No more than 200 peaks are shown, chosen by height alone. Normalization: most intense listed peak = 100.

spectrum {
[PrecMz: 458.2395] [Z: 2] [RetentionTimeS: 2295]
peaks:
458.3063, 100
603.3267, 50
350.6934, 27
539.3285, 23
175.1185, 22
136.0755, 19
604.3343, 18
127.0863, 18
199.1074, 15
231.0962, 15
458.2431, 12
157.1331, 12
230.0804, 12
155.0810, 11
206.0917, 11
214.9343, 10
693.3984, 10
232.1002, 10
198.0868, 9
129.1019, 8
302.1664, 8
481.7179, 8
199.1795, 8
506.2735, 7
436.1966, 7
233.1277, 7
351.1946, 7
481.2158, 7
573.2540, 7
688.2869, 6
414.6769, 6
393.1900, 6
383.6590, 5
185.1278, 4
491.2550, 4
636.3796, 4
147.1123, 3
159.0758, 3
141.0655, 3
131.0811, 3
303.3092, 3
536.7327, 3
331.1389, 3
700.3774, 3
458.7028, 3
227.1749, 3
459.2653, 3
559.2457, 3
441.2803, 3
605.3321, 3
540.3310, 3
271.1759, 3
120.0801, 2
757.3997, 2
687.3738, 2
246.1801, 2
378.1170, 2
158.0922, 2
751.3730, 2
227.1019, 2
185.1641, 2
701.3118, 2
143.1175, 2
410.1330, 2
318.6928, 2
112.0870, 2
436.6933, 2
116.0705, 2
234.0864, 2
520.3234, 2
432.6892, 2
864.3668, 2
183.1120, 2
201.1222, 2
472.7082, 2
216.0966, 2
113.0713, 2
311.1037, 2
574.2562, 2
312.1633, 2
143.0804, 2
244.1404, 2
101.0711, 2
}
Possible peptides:
  GTGPPLM[Oxidation]AR (99%)
Molecular formula: C38H66N12O12S
Calculated mass: 914.4644 Da
Precursor error: +0.1 ppm
Explained intensity: 35%
Bonds covered: 6 of 8
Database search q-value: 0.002
Precursor neutral mass: 914.464 Da
Peak labels:
y5 603.3267
y6²⁺ 350.6934
y5-CH4SO 539.3285
y1 175.1185
y5 M+1 604.3343
y7-CH4SO 693.3984
b3-H2O 198.0868
y5²⁺ 302.1664
y4 506.2735
y6²⁺ M+1 351.1946
y3 393.1900
y6-CH4SO 636.3796
b2 159.0758
b2-H2O 141.0655
a2 131.0811
y6 700.3774
y5 M+2 605.3321
y5-CH4SO M+1 540.3310
y7 757.3997
y1-NH3 158.0922
y6-CH4SO²⁺ 318.6928
immonium R-NH3 112.0870
b3 216.0966

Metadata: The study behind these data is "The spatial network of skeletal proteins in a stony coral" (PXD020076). The sample was taken from Stylophora pistillata. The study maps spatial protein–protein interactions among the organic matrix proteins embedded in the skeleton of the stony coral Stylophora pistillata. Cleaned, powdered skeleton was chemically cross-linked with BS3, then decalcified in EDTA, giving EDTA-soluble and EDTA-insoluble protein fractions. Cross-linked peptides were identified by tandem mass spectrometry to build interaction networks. The sample: material: skeleton (cleaned skeletal powder); treatment: BS3 cross-linking; extract: EDTA-soluble skeletal organic matrix. The digest was prepared with trypsin. The data come from Q Exactive HF.